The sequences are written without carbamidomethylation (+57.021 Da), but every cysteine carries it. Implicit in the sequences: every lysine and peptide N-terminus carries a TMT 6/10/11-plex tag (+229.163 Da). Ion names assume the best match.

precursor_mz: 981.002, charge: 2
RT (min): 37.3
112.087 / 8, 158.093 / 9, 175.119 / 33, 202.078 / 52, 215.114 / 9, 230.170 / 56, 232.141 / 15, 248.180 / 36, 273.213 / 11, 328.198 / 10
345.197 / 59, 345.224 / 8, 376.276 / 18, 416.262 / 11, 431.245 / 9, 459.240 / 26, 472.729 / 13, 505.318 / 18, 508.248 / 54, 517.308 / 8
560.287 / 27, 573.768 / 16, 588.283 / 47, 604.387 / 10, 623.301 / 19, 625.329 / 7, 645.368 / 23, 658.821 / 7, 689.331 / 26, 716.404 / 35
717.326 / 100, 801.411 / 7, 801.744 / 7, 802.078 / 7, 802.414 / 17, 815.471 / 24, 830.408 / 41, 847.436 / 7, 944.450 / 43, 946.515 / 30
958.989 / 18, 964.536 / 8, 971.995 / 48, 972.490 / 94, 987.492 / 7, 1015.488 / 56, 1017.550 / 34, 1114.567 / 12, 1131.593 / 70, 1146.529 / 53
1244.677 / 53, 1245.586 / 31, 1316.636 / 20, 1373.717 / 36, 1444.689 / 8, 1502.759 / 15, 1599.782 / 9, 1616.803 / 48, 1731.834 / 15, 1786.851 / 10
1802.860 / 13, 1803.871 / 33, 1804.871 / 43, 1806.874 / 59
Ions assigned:
175.119: y1 +R
232.141: y2 +G
345.224: y3 +L
416.262: y4 +A
517.308: y5 +T
645.368: y7 +GA
716.404: y8 +A
815.471: y9 +V
946.515: y10 +M
1017.550: y11 +A
1131.593: y12 +N
1244.677: y13 +I
1373.717: y14 +E
1502.759: y15 +E
345.197: b1 +D
459.240: b2 +N
588.283: b3 +E
717.326: b4 +E
830.408: b5 +I
944.450: b6 +N
1015.488: b7 +A
1146.529: b8 +M
1245.586: b9 +V
1316.636: b10 +A
1444.689: b12 +GA
158.093: y1-NH3
215.114: y2-NH3
328.198: y3-NH3
1114.567: y12-NH3
431.245: a2
560.287: a3
689.331: a4
802.414: a5
987.492: a7
971.995: prec-H2O(2+)
972.490: prec-NH3(2+)
112.087: immonium R-NH3
230.170: tag ion
Candidate sequences:
1. DNEEINAMVAGATALGR (99%)
Monoisotopic mass: 1959.9887 Da
Intensity explained: 69%
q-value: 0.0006
From protein: SDR family oxidoreductase (EU348_10395, A0A411DMM3)
Residues: 203-219
Observed mass: 1959.989 Da
Order not shown by the fragments: G11-A12

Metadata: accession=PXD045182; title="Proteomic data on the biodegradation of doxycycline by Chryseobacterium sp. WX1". In terms of species, the sample is from Chryseobacterium sp. P567. The sample: strain: WX1; material: cells; time: 24 h; medium: doxycycline degradation medium. Enzyme used for proteolysis: trypsin. Instrument: Orbitrap Exploris 480 (fragmentation by HCD).